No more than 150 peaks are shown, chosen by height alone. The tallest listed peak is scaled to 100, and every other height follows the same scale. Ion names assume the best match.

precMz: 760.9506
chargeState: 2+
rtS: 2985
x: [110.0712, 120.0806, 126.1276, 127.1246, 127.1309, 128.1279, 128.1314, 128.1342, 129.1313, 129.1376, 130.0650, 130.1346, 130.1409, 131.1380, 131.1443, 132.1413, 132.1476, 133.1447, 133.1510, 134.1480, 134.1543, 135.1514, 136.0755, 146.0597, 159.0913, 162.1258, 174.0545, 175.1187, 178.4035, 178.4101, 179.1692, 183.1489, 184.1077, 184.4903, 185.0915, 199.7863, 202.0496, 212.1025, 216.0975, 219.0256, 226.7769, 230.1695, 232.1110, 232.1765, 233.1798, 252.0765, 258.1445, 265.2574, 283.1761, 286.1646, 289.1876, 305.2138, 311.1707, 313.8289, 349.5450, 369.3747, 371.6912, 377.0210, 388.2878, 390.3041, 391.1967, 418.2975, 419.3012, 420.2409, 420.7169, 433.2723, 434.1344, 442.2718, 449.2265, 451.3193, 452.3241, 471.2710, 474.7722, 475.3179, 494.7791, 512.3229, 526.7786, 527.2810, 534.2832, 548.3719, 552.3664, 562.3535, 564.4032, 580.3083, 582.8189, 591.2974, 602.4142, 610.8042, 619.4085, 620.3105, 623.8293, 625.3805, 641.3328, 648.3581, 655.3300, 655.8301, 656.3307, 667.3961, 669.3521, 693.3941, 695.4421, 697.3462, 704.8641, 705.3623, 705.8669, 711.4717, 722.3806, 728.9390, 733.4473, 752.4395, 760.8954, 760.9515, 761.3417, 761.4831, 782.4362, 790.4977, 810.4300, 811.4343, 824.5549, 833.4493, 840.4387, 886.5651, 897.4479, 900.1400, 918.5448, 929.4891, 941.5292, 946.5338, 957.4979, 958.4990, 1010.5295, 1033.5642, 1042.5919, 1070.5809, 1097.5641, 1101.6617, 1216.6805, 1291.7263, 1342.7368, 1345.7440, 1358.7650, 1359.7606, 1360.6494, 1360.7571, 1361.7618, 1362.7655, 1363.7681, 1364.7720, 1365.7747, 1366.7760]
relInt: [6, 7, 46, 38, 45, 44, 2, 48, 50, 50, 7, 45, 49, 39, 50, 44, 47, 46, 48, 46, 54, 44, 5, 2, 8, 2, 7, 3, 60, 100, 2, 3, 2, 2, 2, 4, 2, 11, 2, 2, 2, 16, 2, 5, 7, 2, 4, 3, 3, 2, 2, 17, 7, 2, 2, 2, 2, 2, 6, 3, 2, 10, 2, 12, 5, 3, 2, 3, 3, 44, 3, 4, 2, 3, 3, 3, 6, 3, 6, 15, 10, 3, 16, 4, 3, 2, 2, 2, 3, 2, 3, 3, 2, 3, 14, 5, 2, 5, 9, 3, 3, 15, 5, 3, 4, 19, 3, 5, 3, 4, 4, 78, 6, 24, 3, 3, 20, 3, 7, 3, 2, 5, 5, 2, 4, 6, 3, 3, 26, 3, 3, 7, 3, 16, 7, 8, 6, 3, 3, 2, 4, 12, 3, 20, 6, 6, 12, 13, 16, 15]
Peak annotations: 451.3193 is y1; 564.4032 is y2; 711.4717 is y3; 824.5549 is y4; 1101.6617 is y6; 420.2409 is b1; 534.2832 is b2; 697.3462 is b3; 810.4300 is b4; 957.4979 is b5; 1070.5809 is b6; 669.3521 is a3; 782.4362 is a4; 1042.5919 is a6; 752.4395 is precursor-17^2+; 760.9515 is precursor^2+; 391.1967 is internal-NYL; 120.0806 is imm F; 136.0755 is imm Y; 305.2138 is cleaved tag; 126.1276 is reporter; 127.1246 is reporter; 127.1309 is reporter; 128.1279 is reporter; 128.1314 is reporter; 128.1342 is reporter; 129.1313 is reporter; 129.1376 is reporter; 130.1346 is reporter; 130.1409 is reporter; 131.1380 is reporter; 131.1443 is reporter; 132.1413 is reporter; 132.1476 is reporter; 133.1447 is reporter; 133.1510 is reporter; 134.1480 is reporter; 134.1543 is reporter; 135.1514 is reporter; 452.3241 is y1 isotope; 811.4343 is b4 isotope; 958.4990 is b5 isotope
Sequence: [TMTpro]-DNYLFLK[TMTpro]
ID confidence: 0.99
PTMs: a TMTpro tag on the N-terminus and a TMTpro tag on K7; Calculated mass: 1519.8896 Da; Share of listed intensity explained: 63%; Bonds covered: 6 of 6; Source protein: Protein-arginine deiminase type-2 (PADI2, Q9Y2J8); Measured neutral mass: 1519.887 Da; Residues the ladder does not order: none

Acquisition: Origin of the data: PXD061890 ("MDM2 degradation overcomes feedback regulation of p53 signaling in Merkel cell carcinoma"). The sample was sourced from Homo sapiens. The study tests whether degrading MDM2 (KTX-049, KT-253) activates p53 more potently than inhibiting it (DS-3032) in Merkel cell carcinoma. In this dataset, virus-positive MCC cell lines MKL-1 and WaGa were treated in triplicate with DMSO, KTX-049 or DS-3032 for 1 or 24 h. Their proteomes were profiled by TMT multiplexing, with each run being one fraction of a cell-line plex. Proteins were subjected to digestion with trypsin. Mass spectrometer: Orbitrap Fusion Lumos. Fragmentation method: HCD.